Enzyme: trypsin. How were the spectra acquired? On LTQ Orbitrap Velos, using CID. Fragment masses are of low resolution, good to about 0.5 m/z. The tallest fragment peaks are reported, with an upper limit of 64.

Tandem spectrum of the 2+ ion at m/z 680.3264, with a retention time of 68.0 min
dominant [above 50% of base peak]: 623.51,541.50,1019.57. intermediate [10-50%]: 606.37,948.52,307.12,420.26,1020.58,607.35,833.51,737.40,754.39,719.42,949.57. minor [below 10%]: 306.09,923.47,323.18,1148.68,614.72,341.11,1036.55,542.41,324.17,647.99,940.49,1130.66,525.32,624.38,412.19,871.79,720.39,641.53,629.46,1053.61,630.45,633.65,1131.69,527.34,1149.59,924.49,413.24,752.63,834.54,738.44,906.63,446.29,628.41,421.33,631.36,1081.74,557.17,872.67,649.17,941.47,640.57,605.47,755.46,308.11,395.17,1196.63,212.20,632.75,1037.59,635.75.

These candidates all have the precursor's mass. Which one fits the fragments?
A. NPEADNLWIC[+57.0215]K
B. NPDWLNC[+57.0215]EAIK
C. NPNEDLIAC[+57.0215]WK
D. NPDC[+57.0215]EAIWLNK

A.

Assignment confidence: 0.90
Fragment annotation:
212.20: b2
307.12: y2
323.18: b3-H2O
341.11: b3
395.17: b4-NH3
412.19: b4
420.26: y3
421.33: y3 M+1
527.34: b5
606.37: y4
607.35: y4 M+1
623.51: y10(2+)
719.42: y5
720.39: y5 M+1
737.40: b7-NH3
738.44: b7-NH3 M+1
754.39: b7
755.46: b7 M+1
833.51: y6
834.54: y6 M+1
923.47: b8-NH3
924.49: b8-NH3 M+1
940.49: b8
941.47: b8 M+1
948.52: y7
949.57: y7 M+1
1019.57: y8
1020.58: y8 M+1
1036.55: b9-NH3
1037.59: b9-NH3 M+1
1053.61: b9
1130.66: y9-H2O
1131.69: y9-H2O M+1
1148.68: y9
1149.59: y9 M+1
1196.63: b10-NH3